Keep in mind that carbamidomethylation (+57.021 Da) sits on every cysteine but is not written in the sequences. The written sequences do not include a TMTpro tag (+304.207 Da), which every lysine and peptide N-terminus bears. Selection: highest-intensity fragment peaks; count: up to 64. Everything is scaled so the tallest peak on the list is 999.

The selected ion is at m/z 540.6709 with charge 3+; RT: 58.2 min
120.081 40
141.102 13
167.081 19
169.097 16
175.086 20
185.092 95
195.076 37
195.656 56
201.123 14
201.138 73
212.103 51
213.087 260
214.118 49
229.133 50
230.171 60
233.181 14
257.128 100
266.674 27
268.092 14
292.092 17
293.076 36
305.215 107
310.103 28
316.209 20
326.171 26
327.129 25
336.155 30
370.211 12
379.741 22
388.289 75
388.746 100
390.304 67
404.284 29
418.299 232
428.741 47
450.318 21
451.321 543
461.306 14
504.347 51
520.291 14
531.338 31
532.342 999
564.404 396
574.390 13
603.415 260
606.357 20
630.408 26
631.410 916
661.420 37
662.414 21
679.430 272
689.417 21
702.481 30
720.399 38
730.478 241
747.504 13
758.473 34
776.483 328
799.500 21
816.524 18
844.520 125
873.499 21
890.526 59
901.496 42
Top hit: INVVNPDLK (confidence 0.99)
Modifications: only the fixed ones
Molecular formula: C61[13C]14H128N14[15N]4O20
Calculated mass: 1618.9903 Da
Precursor mass error: +0.3 ppm
Bond coverage: 8 of 8
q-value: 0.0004
Organism: Homo sapiens
Observed mass: 1618.991 Da
Fragment ions:
ion	m/z
y(1)	451.321
y(2)	564.404
y(3)	679.430
y(4)	776.483
y(4)++	388.746
y(5)	890.526
b(1)	418.299
b(2)	532.342
b(3)	631.410
b(4)	730.478
b(5)	844.520
y(3)-H2O	661.420
y(4)-H2O	758.473
y(4)-H2O++	379.741
y(5)-NH3	873.499
a(1)	390.304
a(2)	504.347
a(3)	603.415
a(4)	702.481
a(5)	816.524
internal PD-CO	185.092
internal NP	212.103
internal PD	213.087
internal NV	214.118
internal PDL	326.171
internal NPD	327.129
cleaved tag	305.215

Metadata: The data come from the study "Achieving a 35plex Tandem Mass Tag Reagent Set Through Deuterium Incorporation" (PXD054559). Material from Homo sapiens was analysed. Sample details: material: cells. Enzyme used for proteolysis: trypsin. For these spectra the fragmentation method was HCD.